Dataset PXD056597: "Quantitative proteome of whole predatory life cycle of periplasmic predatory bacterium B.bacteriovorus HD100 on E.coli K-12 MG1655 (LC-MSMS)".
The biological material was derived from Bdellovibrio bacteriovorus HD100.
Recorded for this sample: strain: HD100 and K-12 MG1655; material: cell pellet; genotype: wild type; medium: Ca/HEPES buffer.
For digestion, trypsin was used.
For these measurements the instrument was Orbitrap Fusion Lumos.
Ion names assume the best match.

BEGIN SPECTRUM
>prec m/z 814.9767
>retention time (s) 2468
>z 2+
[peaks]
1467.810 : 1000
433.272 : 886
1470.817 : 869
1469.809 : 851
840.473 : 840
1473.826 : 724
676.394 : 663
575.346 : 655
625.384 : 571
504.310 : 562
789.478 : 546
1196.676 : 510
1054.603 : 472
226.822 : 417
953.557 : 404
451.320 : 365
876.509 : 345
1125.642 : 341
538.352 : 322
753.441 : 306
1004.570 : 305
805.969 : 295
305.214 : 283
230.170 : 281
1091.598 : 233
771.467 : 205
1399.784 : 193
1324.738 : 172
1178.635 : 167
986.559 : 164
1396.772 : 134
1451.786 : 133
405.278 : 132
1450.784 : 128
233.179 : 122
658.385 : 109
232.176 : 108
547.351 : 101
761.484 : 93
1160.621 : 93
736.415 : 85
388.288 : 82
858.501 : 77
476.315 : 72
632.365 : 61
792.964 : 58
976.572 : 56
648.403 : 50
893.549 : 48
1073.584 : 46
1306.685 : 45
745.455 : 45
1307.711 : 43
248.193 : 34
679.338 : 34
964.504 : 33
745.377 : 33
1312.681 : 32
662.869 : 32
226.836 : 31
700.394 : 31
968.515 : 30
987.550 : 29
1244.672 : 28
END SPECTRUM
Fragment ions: 305.214 -> intact tag, 405.278 -> a1, 433.272 -> b1, 451.320 -> y1, 476.315 -> a2, 504.310 -> b2, 538.352 -> y2, 547.351 -> a3, 575.346 -> b3, 625.384 -> y3, 648.403 -> a4, 658.385 -> b4-H2O, 676.394 -> b4, 736.415 -> y4-NH3, 753.441 -> y4, 761.484 -> a5, 771.467 -> b5-H2O, 789.478 -> b5, 805.969 -> precursor-H2O 2+, 840.473 -> y5, 858.501 -> b6-H2O, 876.509 -> b6, 953.557 -> y6, 976.572 -> a7, 986.559 -> b7-H2O, 987.550 -> b7-NH3, 1004.570 -> b7, 1054.603 -> y7, 1073.584 -> b8-H2O, 1091.598 -> b8, 1125.642 -> y8, 1160.621 -> b9-H2O, 1178.635 -> b9, 1196.676 -> y9
Sequence: (+304.21)-QAATLSQSSK(+304.21)
Assignment confidence: very high
Mods: a TMTpro tag on the N-terminus and a TMTpro tag on K10
Matched intensity: 64%
Backbone bonds with an ion: 9 of 9
From protein: Putative methyl accepting chemotaxis protein (Bd1873, Q6MLY0)
Neutral mass: 1627.939 Da
Stretches of unproven order: none